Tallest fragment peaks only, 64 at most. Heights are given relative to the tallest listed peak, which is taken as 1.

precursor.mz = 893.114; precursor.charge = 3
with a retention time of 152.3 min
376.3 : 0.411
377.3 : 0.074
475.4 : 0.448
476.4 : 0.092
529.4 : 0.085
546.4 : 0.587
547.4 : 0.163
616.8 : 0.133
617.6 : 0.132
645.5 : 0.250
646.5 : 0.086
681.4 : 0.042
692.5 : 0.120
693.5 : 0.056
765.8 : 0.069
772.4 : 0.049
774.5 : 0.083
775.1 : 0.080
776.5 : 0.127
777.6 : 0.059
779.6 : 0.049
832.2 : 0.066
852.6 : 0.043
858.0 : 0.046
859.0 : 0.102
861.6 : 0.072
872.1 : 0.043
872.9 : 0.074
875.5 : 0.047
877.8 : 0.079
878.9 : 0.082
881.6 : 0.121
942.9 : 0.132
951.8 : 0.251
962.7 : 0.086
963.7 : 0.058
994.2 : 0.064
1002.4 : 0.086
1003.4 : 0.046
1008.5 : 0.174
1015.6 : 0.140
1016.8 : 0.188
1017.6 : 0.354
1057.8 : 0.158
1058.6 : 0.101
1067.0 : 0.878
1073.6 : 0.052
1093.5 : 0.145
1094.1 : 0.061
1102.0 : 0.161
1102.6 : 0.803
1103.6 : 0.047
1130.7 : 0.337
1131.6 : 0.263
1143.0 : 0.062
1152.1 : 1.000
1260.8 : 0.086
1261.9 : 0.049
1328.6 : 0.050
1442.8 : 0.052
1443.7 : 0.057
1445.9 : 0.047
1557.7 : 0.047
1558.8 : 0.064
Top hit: [TMT6plex]-VSLYC[Carbamidomethyl]YDPTNDGTGEMVAVK[TMT6plex] - very strong
Mods: a TMT 6/10/11-plex tag on the N-terminus, carbamidomethylation on C5 and a TMT 6/10/11-plex tag on K20 | Calculated mass: 2676.3181 Da | Share of listed intensity explained: 40% | Bonds covered: 14 of 19 | Residues whose order the peaks leave open: V1-L3, P8-T9, G12-T13, G14-E15
Explained peaks: 546.4: y3+; 475.4: y2+; 376.3: y1+; 1130.7: b7+; 951.8: b15++; 645.5: y4+; 547.4: y3+ isotope; 1102.0: b18++; 1015.6: b6+; 776.5: y5+; 692.5: b4+; 476.4: y2+ isotope; 962.7: y7+; 646.5: y4+ isotope; 529.4: b3+; 774.5: y13++; 377.3: y1+ isotope; 832.2: y14++; 777.6: y5+ isotope; 963.7: y7+ isotope; 1443.7: b10+ isotope; 693.5: b4+ isotope; 1442.8: b10+; 1328.6: b9+; 779.6: b11++; 1557.7: b11+; 852.6: b5+

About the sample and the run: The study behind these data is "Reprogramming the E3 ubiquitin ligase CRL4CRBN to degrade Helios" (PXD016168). Biological source: Homo sapiens. Sample details: run type: fraction series; strain: Jurkat; material: cells; health: T-cell acute lymphoblastic leukemia cell line; time: 4 hours; tmt channels: vehicle (DMSO) x3, ALV1 1 µM, ALV2 1 µM; fraction: 10. The digestion used trypsin. These are CID spectra acquired on Orbitrap Fusion Lumos. Fragment tolerance: 0.5 m/z.